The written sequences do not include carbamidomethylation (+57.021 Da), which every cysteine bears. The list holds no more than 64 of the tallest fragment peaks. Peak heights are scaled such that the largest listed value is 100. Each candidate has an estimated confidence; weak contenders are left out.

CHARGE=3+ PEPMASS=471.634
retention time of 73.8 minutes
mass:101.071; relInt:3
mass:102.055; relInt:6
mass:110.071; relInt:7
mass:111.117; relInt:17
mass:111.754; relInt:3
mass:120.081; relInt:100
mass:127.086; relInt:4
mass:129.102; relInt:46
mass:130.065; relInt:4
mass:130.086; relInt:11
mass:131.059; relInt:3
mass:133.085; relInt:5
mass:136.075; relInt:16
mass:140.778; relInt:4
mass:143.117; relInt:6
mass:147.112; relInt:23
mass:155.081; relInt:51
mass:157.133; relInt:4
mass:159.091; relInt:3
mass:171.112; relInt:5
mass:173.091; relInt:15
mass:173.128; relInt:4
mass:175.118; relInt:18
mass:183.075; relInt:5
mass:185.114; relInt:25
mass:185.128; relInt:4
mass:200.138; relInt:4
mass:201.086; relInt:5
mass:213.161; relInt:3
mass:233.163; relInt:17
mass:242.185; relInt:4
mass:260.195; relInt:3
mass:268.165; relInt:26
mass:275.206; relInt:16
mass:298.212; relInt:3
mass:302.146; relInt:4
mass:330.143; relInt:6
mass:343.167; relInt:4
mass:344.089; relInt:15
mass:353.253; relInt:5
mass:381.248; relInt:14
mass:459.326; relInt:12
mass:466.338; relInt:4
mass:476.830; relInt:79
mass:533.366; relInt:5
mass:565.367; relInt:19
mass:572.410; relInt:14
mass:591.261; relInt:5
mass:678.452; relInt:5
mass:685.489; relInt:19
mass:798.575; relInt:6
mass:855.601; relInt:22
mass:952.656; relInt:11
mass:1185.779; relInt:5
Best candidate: EAFLPGLLLAIKK 99%
Mods: none
Chemical formula: C69H117N15O16
Calculated monoisotopic mass: 1411.8803 Da
Bond coverage: 10 of 12
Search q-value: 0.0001
Precursor neutral mass: 1411.880 Da
Order taken from the database: E1-A2, A10-I11
Labelled peaks:
102.055: a1
120.081: immonium F
127.086: internal-PG-CO
129.102: y1-H2O
130.086: y1-NH3
143.117: internal-GL-CO
147.112: y1
155.081: internal-PG
157.133: internal-LA-CO
171.112: internal-GL
173.091: a2
183.075: b2-H2O
185.128: internal-LA
201.086: b2
242.185: internal-IK
268.165: internal-LPG
275.206: y2
298.212: internal-LLA
330.143: b3-H2O
381.248: internal-LPGL
459.326: y4
476.830: y9++
533.366: y10++
565.367: internal-PGLLLA
572.410: y5
685.489: y6
798.575: y7
855.601: y8
952.656: y9

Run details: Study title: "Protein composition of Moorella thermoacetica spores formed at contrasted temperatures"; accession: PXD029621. Material from Moorella thermoacetica ATCC 39073 was analysed. Spores lysed by bead beating, proteins given a short SDS-PAGE migration and in-gel trypsin digestion; nanoLC C18 75-min gradient on a Q Exactive Plus, data-dependent HCD, label-free spectral counting. Conditions of this sample: strain: ATCC 39073; material: spores; treatment: sporulation at 55 °C; medium: meat liver agar; extract: total spore protein extract. Digestion enzyme: trypsin. Acquisition details: instrument Exactive Plus, fragmentation HCD.